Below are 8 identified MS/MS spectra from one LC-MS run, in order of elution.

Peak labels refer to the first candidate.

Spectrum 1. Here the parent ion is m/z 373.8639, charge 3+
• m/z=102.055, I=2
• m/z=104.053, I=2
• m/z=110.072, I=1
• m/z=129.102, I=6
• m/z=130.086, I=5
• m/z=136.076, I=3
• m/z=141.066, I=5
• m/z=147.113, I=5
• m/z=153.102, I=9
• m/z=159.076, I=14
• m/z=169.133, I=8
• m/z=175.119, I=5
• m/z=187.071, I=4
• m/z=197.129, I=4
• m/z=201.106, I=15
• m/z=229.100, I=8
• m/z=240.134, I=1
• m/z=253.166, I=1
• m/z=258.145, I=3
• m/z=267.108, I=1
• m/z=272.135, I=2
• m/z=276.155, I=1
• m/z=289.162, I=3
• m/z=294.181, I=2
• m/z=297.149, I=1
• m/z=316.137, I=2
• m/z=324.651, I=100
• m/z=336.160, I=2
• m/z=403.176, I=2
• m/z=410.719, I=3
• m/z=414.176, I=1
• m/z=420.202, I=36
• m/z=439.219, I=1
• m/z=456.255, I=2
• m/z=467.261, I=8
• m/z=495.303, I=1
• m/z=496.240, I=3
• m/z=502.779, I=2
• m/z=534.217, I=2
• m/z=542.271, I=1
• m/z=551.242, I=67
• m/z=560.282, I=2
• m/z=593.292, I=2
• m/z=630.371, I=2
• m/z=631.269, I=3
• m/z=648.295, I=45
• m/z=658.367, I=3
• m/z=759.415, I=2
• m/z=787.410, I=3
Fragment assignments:
* 147.11 = y1
* 276.16 = y2
* 439.22 = y3
* 496.24 = y4
* 593.29 = y5
* 297.15 = y5^2
* 410.72 = y7^2
* 467.26 = y8^2
* 502.78 = y9^2
* 187.07 = b2
* 456.26 = b4
* 129.10 = y1-H2O
* 130.09 = y1-NH3
* 258.15 = y2-H2O
* 159.08 = a2
* 102.06 = imm. E
* 136.08 = imm. Y
Likeliest peptide: DALRAPGYEK
Est. probability: 0.90

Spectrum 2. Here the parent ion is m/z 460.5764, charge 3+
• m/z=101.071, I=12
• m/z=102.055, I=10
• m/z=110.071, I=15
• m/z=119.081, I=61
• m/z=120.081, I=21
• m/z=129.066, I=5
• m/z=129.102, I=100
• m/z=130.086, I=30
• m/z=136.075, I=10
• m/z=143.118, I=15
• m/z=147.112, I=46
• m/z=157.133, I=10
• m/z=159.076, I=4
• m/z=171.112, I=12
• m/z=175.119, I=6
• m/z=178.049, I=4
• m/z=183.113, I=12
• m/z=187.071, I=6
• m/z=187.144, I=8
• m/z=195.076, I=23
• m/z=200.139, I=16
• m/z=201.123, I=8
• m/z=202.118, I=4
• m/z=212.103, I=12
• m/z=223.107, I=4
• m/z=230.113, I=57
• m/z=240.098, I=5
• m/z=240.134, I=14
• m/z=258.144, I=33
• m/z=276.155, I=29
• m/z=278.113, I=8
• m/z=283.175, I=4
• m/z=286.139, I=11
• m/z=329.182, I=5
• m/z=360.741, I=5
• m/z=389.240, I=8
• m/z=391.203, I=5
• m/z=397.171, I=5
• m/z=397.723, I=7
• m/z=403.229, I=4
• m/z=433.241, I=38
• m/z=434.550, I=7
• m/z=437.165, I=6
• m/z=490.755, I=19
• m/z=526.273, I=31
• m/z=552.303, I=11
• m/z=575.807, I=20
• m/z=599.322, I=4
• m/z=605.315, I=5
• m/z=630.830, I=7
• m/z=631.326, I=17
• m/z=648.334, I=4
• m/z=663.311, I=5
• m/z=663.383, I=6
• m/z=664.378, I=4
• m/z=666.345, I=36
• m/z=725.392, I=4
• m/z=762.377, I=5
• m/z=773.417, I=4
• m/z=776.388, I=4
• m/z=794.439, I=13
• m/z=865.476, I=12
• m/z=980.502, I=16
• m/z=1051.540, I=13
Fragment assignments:
* 147.11 = y1
* 276.16 = y2
* 389.24 = y3
* 552.30 = y4
* 666.35 = y5
* 794.44 = y6
* 397.72 = y6^2
* 865.48 = y7
* 433.24 = y7^2
* 980.50 = y8
* 490.76 = y8^2
* 1051.54 = y9
* 526.27 = y9^2
* 575.81 = y10^2
* 230.11 = b2
* 329.18 = b3
* 129.10 = y1-H2O
* 130.09 = y1-NH3
* 258.14 = y2-H2O
* 648.33 = y5-H2O
* 630.83 = y11-H2O^2
* 631.33 = y11-NH3^2
* 212.10 = b2-H2O
* 202.12 = a2
* 143.12 = int VA-CO
* 159.08 = int AD-CO
* 171.11 = int VA
* 187.07 = int AD
* 200.14 = int AK
* 278.11 = int NY
* 286.14 = int VAD
* 101.07 = imm. Q
* 102.06 = imm. E
* 136.08 = imm. Y
Likeliest peptide: TQVADAKNYIEK
Est. probability: 0.99

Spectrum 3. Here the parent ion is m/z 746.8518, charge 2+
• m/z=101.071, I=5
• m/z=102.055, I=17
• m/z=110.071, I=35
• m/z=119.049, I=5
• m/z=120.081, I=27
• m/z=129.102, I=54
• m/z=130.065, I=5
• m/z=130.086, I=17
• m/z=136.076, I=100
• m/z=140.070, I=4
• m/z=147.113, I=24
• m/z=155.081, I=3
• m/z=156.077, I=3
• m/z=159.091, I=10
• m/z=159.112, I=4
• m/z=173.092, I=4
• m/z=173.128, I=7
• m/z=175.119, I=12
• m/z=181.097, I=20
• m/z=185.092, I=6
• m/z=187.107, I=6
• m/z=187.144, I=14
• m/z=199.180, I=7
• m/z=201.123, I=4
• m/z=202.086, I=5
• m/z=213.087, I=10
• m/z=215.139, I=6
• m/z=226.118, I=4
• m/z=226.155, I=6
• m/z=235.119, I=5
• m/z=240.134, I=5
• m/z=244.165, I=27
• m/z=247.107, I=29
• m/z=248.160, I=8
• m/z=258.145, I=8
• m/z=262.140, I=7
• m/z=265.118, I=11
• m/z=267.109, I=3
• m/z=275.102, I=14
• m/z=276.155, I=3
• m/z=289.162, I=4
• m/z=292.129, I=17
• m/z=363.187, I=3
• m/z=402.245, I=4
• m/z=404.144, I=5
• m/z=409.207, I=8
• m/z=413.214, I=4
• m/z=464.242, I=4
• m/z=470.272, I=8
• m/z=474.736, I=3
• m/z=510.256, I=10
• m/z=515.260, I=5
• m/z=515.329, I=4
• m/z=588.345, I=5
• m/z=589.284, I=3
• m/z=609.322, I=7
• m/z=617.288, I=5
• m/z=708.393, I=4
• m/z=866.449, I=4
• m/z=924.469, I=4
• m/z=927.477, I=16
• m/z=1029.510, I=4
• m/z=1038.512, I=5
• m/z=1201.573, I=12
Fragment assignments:
* 147.11 = y1
* 248.16 = y2
* 363.19 = y3
* 510.26 = y4
* 609.32 = y5
* 708.39 = y6
* 924.47 = y8
* 1038.51 = y9
* 1201.57 = y10
* 292.13 = b2
* 129.10 = y1-H2O
* 130.09 = y1-NH3
* 275.10 = b2-NH3
* 101.07 = imm. Q
* 120.08 = imm. F
* 136.08 = imm. Y
Likeliest peptide: YQYNTDVVFDTK
Est. probability: 0.99

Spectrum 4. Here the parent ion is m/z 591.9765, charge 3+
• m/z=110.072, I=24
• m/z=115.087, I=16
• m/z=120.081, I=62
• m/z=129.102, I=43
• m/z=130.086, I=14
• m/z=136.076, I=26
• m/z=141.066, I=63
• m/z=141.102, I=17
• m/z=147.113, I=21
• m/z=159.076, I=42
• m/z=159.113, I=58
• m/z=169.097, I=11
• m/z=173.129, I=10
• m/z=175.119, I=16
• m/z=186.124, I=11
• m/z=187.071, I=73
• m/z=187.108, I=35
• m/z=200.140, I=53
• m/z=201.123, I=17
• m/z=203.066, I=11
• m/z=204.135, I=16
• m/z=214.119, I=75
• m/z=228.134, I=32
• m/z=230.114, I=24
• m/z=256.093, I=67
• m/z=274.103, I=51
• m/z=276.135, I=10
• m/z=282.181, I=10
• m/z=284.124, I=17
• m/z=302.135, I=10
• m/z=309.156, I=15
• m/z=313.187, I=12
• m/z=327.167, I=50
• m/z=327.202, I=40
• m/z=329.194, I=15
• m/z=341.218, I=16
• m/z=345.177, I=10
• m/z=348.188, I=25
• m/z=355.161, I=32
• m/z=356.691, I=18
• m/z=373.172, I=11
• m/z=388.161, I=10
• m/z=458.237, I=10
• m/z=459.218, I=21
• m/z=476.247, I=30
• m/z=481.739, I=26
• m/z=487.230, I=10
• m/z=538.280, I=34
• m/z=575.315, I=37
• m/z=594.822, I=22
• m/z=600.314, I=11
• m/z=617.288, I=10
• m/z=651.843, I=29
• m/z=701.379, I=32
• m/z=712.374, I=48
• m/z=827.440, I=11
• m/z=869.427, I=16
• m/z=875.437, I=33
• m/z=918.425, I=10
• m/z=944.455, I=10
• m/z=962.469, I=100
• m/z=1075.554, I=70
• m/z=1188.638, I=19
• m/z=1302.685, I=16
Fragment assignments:
* 147.11 = y1
* 204.14 = y2
* 348.19 = y4
* 476.25 = y5
* 575.32 = y6
* 712.37 = y7
* 356.69 = y7^2
* 875.44 = y8
* 962.47 = y9
* 481.74 = y9^2
* 1075.55 = y10
* 538.28 = y10^2
* 1188.64 = y11
* 594.82 = y11^2
* 1302.69 = y12
* 651.84 = y12^2
* 701.38 = y13^2
* 187.07 = b2
* 274.10 = b3
* 373.17 = b4
* 129.10 = y1-H2O
* 130.09 = y1-NH3
* 186.12 = y2-H2O
* 187.11 = y2-NH3
* 458.24 = y5-H2O
* 459.22 = y5-NH3
* 230.11 = y5-NH3^2
* 944.46 = y9-H2O
* 256.09 = b3-H2O
* 355.16 = b4-H2O
* 159.08 = a2
* 345.18 = a4
* 173.13 = int LS-CO
* 200.14 = int NL-CO
* 201.12 = int LS
* 203.07 = int DS
* 214.12 = int VN
* 228.13 = int NL
* 284.12 = int DSV-H2O
* 302.14 = int DSV
* 313.19 = int VVN
* 327.20 = int VNL
* 341.22 = int NLL
* 388.16 = int SYH
* 487.23 = int SYHV
* 110.07 = imm. H
* 136.08 = imm. Y
Likeliest peptide: ADSVVNLLSYHVQGSGK
Est. probability: 0.99

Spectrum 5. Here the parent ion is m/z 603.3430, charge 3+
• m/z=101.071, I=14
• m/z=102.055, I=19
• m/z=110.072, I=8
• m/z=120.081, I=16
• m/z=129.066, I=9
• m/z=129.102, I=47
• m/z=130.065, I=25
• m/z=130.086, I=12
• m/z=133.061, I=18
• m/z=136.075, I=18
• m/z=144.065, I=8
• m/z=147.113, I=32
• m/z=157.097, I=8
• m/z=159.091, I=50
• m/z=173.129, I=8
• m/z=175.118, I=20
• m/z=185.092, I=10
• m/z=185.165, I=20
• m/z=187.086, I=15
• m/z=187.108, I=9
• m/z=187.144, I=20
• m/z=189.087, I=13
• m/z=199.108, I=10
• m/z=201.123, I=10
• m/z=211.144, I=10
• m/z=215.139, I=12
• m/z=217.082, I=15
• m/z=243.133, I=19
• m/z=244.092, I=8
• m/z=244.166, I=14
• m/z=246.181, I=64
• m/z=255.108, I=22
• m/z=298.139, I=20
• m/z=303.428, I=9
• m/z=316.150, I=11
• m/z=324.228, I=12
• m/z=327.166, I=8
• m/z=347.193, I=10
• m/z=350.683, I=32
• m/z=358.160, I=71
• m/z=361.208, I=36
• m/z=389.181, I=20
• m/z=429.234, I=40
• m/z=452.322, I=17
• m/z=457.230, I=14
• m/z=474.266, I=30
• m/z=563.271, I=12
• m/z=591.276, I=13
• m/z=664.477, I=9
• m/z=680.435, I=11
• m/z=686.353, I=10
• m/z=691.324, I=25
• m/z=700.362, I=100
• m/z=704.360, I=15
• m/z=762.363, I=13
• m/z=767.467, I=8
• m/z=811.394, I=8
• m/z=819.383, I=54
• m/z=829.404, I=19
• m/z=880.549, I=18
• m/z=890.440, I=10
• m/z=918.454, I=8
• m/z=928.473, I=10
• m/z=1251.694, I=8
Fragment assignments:
* 175.12 = y1
* 474.27 = y4
* 700.36 = y6
* 350.68 = y6^2
* 829.40 = y7
* 928.47 = y8
* 1251.69 = y11
* 217.08 = b2
* 316.15 = b3
* 429.23 = b4
* 767.47 = b7
* 880.55 = b8
* 811.39 = y7-H2O
* 298.14 = b3-H2O
* 189.09 = a2
* 324.23 = int PLL
* 452.32 = int IKPL
* 102.06 = imm. E
Likeliest peptide: DTVIKPLLVEPEGIER
Est. probability: 0.99

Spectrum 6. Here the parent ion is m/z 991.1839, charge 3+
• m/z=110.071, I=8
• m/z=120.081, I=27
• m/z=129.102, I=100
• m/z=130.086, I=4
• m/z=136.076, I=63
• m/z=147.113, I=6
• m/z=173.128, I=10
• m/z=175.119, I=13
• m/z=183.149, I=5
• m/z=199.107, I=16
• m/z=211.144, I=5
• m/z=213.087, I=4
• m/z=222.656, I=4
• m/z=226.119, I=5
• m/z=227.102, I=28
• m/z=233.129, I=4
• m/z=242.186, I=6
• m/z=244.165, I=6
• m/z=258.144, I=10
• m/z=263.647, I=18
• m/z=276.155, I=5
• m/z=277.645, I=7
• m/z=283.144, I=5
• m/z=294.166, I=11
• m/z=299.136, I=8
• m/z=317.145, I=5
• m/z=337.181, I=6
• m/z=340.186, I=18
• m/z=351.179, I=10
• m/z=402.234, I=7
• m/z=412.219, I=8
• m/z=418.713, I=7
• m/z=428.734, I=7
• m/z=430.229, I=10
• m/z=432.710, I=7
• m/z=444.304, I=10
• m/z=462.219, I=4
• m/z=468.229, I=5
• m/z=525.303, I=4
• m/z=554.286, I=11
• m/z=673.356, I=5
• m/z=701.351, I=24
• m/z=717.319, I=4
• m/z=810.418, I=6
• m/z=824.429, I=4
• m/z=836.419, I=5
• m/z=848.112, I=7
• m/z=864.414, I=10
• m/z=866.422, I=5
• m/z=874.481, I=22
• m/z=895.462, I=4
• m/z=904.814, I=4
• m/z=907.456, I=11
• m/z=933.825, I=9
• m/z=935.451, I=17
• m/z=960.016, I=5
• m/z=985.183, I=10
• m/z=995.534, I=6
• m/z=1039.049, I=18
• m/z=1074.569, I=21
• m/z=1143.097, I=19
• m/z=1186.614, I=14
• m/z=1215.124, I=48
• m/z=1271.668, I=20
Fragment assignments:
* 175.12 = y1
* 444.30 = y3
* 222.66 = y3^2
* 428.73 = y7^2
* 960.02 = y17^2
* 995.53 = y18^2
* 1039.05 = y19^2
* 1074.57 = y20^2
* 1143.10 = y21^2
* 1186.61 = y22^2
* 1215.12 = y23^2
* 1271.67 = y24^2
* 904.81 = y26^3
* 933.83 = y27^3
* 317.15 = b4
* 430.23 = b5
* 824.43 = b9
* 895.46 = b10
* 299.14 = b4-H2O
* 412.22 = b5-H2O
* 525.30 = b6-H2O
* 402.23 = a5
* 985.18 = p-H2O^3
* 258.14 = int SGL
* 110.07 = imm. H
* 136.08 = imm. Y
Likeliest peptide: ATSGLLGSHASAITAYALSLTEAPEDLRR
Est. probability: 0.90

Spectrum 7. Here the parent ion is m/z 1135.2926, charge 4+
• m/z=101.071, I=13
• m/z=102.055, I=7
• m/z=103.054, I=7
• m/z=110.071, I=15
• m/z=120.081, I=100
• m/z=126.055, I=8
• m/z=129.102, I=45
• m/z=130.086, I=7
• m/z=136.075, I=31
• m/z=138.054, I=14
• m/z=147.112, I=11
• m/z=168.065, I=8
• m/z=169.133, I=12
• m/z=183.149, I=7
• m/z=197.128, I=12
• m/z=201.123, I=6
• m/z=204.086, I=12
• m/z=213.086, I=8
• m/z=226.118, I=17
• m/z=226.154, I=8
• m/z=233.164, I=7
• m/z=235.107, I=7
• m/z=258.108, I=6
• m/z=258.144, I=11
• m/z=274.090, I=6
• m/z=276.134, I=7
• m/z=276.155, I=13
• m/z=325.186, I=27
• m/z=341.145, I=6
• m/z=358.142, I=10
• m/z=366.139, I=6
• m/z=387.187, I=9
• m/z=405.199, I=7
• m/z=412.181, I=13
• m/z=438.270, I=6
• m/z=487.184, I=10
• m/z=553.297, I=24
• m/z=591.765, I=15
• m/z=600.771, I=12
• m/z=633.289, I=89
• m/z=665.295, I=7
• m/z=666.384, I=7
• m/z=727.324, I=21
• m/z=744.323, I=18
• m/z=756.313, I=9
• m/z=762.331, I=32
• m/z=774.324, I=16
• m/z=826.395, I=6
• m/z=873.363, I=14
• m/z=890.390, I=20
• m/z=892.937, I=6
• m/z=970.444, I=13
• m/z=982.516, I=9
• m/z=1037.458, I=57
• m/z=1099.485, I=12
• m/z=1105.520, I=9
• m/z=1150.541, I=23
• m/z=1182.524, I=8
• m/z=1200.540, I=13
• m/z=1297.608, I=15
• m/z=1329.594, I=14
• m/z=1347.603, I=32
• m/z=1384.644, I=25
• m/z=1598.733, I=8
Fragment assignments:
* 147.11 = y1
* 276.16 = y2
* 405.20 = y3
* 633.29 = y5
* 762.33 = y6
* 890.39 = y7
* 1037.46 = y8
* 1150.54 = y9
* 1297.61 = y10
* 1384.64 = y11
* 1598.73 = y13
* 1105.52 = y19^2
* 774.32 = b7
* 970.44 = b9
* 1099.49 = b10
* 1200.54 = b11
* 600.77 = b11^2
* 1347.60 = b12
* 892.94 = b16^2
* 129.10 = y1-H2O
* 130.09 = y1-NH3
* 258.14 = y2-H2O
* 387.19 = y3-H2O
* 744.32 = y6-H2O
* 873.36 = y7-NH3
* 756.31 = b7-H2O
* 1182.52 = b11-H2O
* 591.77 = b11-H2O^2
* 1329.59 = b12-H2O
* 665.30 = b12-H2O^2
* 102.06 = a1
* 169.13 = int PV-CO
* 197.13 = int PV
* 201.12 = int SL
* 213.09 = int DP
* 226.12 = int PQ
* 235.11 = int SF
* 258.11 = int QE
* 276.13 = int FQ
* 325.19 = int PVQ
* 358.14 = int EPM
* 412.18 = int PQGE
* 438.27 = int PVQL
* 487.18 = int EPME
* 553.30 = int PVQLD
* 666.38 = int PVQLDL
* 101.07 = imm. Q
* 120.08 = imm. F
Likeliest peptide: EGSQEKDPVETFPVQLDLTTNPQGESLDVSFLFQEPMEEK
Est. probability: 0.90

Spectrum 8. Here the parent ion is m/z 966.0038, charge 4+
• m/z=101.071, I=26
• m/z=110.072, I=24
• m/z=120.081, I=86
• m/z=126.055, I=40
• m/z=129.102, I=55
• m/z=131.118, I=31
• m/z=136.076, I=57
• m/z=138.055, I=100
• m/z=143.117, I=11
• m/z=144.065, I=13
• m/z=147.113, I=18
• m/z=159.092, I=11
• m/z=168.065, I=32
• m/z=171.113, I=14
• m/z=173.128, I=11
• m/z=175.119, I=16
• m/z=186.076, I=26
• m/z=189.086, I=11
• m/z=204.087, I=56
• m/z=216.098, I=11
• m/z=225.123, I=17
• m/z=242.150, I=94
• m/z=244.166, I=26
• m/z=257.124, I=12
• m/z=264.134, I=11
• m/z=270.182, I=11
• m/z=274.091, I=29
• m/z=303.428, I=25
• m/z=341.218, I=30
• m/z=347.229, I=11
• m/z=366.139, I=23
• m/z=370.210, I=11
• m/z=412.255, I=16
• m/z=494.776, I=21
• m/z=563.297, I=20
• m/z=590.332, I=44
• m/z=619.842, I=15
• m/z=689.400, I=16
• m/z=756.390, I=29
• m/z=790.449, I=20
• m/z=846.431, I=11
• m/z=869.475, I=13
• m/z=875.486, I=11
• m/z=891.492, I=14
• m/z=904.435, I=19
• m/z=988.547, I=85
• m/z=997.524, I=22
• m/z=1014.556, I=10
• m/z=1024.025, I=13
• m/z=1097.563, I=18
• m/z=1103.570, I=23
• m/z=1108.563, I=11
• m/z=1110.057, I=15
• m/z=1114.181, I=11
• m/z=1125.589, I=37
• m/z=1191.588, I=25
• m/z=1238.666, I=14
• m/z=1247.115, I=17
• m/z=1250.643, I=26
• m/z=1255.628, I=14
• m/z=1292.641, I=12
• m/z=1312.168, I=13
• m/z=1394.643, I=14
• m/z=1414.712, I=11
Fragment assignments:
* 147.11 = y1
* 347.23 = y3
* 590.33 = y5
* 689.40 = y6
* 790.45 = y7
* 891.49 = y8
* 988.55 = y9
* 494.78 = y9^2
* 1103.57 = y10
* 1250.64 = y11
* 904.44 = y15^2
* 1110.06 = y19^2
* 1191.59 = y20^2
* 1255.63 = y21^2
* 1312.17 = y22^2
* 242.15 = b2
* 341.22 = b3
* 412.26 = b4
* 756.39 = b7
* 869.48 = b8
* 997.52 = b9
* 1125.59 = b10
* 1238.67 = b11
* 129.10 = y1-H2O
* 1247.12 = y21-NH3^2
* 225.12 = b2-NH3
* 1108.56 = b10-NH3
* 143.12 = int VA-CO
* 171.11 = int VA
* 216.10 = int SQ
* 257.12 = int QQ
* 370.21 = int LQQ
* 101.07 = imm. Q
* 110.07 = imm. H
* 120.08 = imm. F
* 136.08 = imm. Y
* 159.09 = imm. W
Likeliest peptide: LQVASQELQQLLQYVQALHQEYFDPTTVGWTVK
Est. probability: 0.99

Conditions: Protease: trypsin. Data were collected on Q Exactive HF-X.